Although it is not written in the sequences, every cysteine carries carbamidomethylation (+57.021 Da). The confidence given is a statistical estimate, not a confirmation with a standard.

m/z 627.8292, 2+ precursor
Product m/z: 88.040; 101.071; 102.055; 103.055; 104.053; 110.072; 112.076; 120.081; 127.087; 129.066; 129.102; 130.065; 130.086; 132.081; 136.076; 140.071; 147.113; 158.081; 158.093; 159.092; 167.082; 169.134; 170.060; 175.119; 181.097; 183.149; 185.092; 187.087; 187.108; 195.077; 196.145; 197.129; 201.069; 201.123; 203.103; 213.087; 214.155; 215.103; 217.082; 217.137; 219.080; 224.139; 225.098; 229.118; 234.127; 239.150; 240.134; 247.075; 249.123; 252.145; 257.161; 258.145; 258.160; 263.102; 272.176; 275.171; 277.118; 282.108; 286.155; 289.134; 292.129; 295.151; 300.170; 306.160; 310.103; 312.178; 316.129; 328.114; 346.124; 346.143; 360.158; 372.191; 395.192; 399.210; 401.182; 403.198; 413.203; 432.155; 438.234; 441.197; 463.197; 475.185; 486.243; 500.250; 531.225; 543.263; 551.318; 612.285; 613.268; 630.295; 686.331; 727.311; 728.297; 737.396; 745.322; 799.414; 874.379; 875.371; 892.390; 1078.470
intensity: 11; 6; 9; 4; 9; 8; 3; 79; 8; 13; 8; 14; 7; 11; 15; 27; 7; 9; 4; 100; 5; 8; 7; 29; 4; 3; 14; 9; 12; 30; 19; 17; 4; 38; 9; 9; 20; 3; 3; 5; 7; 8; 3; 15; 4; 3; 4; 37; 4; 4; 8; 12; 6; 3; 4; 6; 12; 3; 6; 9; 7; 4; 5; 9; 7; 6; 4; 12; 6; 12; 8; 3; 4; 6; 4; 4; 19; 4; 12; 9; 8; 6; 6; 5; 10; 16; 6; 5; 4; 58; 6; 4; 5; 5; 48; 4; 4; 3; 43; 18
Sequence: QIFEWLYQK
Estimated probability: 99%
Modifications: none | Mass error: -0.5 ppm | Share of listed intensity explained: 29% | Bonds covered: 5 of 8 | Source protein: Probable dual-specificity RNA methyltransferase RlmN (rlmN, Q99UQ0) | Residues: 45-53 | Order taken from the database: Q1-E4
Ion assignments:
159.092  W immonium
120.081  F immonium
214.155  a2+
136.076  Y immonium
438.234  y3+
258.145  y2-NH3+
102.055  E immonium
129.102  y1-H2O+
463.197  int FEW
224.139  b2-H2O+
257.161  y2-H2O+
147.113  y1+
130.086  y1-NH3+
101.071  a1+
551.318  y4+
275.171  y2+
686.331  b5-H2O+
737.396  y5+
500.250  b4-H2O+
799.414  b6-H2O+
372.191  b3-NH3+
Apparently also in the isolation window: ETDIMDVWFDSGSSHR [z=3] - y1+ 175.119, y2+ 312.178, b3+ 346.124, y3+ 399.210, y4+ 486.243, y5+ 543.263, y6+ 630.295, y7+ 745.322, y8+ 892.390, y9+ 1078.470

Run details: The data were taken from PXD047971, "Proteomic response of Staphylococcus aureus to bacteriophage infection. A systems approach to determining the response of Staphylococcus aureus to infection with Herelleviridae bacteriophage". The sample was prepared from Staphylococcus aureus. Sample conditions: strain: SA191REV (sequence type 239); material: cells; medium: LB. Proteolytic enzyme: trypsin. The measurements were made on Q Exactive HF.